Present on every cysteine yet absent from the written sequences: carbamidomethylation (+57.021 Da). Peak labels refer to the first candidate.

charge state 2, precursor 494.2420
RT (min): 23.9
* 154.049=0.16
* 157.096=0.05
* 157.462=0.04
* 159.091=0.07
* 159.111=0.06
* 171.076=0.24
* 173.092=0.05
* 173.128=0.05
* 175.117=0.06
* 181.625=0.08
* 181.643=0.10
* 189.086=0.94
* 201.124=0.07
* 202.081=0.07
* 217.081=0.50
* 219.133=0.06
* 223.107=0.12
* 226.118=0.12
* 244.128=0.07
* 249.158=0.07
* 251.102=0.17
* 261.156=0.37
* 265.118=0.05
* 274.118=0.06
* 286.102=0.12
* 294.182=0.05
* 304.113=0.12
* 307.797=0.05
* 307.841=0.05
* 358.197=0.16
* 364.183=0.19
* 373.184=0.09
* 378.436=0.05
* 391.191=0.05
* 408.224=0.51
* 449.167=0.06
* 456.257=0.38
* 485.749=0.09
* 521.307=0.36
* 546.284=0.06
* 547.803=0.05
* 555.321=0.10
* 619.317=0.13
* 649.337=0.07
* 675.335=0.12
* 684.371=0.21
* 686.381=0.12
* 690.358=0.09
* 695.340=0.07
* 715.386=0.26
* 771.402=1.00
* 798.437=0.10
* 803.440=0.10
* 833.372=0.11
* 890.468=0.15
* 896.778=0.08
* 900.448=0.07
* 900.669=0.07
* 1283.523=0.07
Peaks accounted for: 261.16 y2; 408.22 y3; 521.31 y4; 684.37 y5; 771.40 y6; 900.45 y7; 217.08 b2; 304.11 b3; 244.13 y2-17; 286.10 b3-18; 449.17 b4-18; 189.09 a2; 223.11 SY-28 internal; 251.10 SY internal; 364.18 SYL internal
Putative peptide: SESYLFNK
Certainty: 99%
Close rivals: n/a
Modified residues: none | Molecular formula: C45H66N10O15 | Monoisotopic mass: 986.4709 Da | Mass error: -1.5 ppm | Matched intensity: 53% | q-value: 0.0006 | Protein: Target of rapamycin complex 1 subunit TCO89 (TCO89, Q08921) | Order not fixed by the main ion series: N7-K8

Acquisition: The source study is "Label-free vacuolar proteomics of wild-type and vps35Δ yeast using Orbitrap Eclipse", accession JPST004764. The sample originates from Saccharomyces cerevisiae. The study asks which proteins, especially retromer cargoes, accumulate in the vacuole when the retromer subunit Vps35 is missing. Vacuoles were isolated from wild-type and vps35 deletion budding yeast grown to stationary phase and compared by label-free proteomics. Vacuole isolation from stationary-phase cells; digestion with the Preomics iST kit; label-free DDA on an Orbitrap Eclipse with FAIMS (-45/-65 V); Proteome Discoverer search against UniProt yeast, 1% FDR. Sample conditions: strain: BY4741; material: isolated vacuoles; genotype: wild type; time: stationary phase. Peptides were generated by digestion with trypsin. Instrument: Orbitrap Eclipse; fragmentation: HCD.